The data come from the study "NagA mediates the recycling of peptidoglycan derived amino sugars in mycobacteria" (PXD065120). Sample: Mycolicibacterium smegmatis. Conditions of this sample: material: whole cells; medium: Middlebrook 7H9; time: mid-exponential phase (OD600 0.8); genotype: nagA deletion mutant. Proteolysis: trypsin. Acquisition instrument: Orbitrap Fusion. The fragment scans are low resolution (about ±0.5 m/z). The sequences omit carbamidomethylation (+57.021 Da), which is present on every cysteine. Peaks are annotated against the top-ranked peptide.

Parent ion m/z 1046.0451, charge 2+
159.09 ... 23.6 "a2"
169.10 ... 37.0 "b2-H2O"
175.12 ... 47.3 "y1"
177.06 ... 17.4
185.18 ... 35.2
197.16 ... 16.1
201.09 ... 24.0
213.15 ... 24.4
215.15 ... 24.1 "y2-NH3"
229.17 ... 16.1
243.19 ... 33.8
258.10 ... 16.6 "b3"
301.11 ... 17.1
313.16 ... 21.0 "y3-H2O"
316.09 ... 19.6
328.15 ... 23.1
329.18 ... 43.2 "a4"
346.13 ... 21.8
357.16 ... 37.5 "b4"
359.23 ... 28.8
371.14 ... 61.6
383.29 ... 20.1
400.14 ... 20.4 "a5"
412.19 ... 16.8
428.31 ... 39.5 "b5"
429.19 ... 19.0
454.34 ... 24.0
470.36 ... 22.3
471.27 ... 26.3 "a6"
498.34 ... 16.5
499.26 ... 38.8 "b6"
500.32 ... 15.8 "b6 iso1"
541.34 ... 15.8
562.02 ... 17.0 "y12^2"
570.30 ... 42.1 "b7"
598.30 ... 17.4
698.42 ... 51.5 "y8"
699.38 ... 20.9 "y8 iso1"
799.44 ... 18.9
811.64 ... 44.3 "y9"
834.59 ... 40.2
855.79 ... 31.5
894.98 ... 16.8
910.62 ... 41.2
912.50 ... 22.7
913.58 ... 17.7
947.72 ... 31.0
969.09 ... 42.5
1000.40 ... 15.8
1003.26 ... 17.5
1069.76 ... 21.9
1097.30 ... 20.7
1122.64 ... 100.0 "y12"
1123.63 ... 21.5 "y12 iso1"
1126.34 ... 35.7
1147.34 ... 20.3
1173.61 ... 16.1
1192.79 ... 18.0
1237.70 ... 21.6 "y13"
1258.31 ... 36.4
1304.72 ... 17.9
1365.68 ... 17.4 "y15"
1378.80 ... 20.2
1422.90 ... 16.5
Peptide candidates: {"ADAVAAAVGGADPVDIPAAGAVGR": "very high, 99%"}
PTMs: none
Error: +0.0 ppm
Bonds covered: 11 of 23
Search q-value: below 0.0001
Protein match: 6-phosphogluconolactonase (pgl, A0QWX6)
Residues: 206-229
Organism: Mycolicibacterium smegmatis
Stretches of unproven order: A1-A3, V8-G9, G10-A11, P13-D15, P17-G23